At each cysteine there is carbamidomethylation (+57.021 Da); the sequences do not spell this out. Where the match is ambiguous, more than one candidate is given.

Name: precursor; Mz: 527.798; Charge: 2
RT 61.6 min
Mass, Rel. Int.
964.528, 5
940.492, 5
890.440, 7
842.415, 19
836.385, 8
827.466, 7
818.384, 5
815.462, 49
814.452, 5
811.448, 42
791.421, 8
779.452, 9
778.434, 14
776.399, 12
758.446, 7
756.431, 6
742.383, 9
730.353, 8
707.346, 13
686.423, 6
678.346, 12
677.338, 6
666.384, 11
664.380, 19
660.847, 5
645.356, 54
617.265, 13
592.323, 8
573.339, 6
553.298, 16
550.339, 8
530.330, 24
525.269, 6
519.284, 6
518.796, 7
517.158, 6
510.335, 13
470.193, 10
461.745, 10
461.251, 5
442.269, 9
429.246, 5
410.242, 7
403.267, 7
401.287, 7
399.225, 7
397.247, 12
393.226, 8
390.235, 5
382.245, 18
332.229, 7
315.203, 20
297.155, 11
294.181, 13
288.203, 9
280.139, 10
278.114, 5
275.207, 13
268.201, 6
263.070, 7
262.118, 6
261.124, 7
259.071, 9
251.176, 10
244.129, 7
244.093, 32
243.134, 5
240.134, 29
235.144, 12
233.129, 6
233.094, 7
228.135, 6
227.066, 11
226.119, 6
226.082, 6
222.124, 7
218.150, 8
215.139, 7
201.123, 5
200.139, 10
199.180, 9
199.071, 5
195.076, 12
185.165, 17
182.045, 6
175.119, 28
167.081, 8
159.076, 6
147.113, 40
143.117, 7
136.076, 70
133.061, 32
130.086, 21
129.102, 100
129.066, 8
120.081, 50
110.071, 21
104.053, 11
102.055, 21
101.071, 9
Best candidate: [Gln->pyro-Glu]-QKGIDEIIR, probability 99%
Mods: cyclisation to pyroglutamate on the N-terminus; Theoretical neutral mass: 1053.5819 Da; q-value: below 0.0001; Observed mass: 1053.581 Da
Fragment assignments:
101.071 → immonium Q
102.055 → immonium E
175.119 → y1
222.124 → b2-H2O
240.134 → b2
288.203 → y2
297.155 → b3
382.245 → a4
401.287 → y3
410.242 → b4
518.796 → prec-H2O^2
519.284 → prec-NH3^2
525.269 → b5
530.330 → y4
645.356 → y5
758.446 → y6
815.462 → y7

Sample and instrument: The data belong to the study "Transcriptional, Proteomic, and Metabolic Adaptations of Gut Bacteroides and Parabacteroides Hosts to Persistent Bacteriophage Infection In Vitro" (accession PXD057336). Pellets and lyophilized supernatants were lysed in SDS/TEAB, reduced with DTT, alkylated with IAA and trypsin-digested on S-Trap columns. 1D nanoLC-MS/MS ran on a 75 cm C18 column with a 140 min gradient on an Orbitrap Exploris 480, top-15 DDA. Protein cleavage by trypsin. The mass spectrometer used was Orbitrap Exploris 480, with HCD as the fragmentation method.